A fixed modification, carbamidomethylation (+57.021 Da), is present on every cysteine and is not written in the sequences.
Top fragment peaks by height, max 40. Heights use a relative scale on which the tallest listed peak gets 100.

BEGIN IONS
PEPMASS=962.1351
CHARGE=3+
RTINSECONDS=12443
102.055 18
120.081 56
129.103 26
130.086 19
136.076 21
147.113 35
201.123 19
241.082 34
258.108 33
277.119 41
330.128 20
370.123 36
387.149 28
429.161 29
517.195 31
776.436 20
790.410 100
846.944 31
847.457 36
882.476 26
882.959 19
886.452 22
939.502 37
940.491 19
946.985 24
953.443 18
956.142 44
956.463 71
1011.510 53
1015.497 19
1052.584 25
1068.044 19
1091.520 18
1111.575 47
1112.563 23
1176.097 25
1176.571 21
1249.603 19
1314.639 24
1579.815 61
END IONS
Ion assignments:
147.113,y1+ +K
776.436,y6+
939.502,y7+ +Y
1052.584,y8+ +L
1579.815,y13+
790.410,y13++
846.944,y14++ +L
882.476,y15++ +A
946.985,y16++ +E
1011.510,y17++ +E
1068.044,y18++ +I
1111.575,y19++ +S
1176.097,y20++ +E
1249.603,y21++ +F
258.108,b2+ +QE
387.149,b3+ +E
129.103,y1-H2O+
130.086,y1-NH3+
241.082,b2-NH3+
370.123,b3-NH3+
517.195,b4-NH3+
956.142,prec-H2O+++
956.463,prec-NH3+++
201.123,internal SI
277.119,internal EF
330.128,internal EEA
429.161,internal PDTD
102.055,imm. E
120.081,imm. F
136.076,imm. Y
Sequence: QEEFESIEEALPDTDVLYMTRIQK
ID confidence: almost certain
Chemical formula: C126H198N30O45S
Explained intensity: 83%
Bonds covered: 14 of 23
Residues the ladder does not order: Q1-E2, P12-V16, M19-Q23

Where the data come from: The sample material stems from Homo sapiens. Conditions of this sample: material: colorectal tissue, microdissected cells (FFPE); clinical group: adenoma. Peptides were produced with trypsin as the protease. Fragmented using HCD.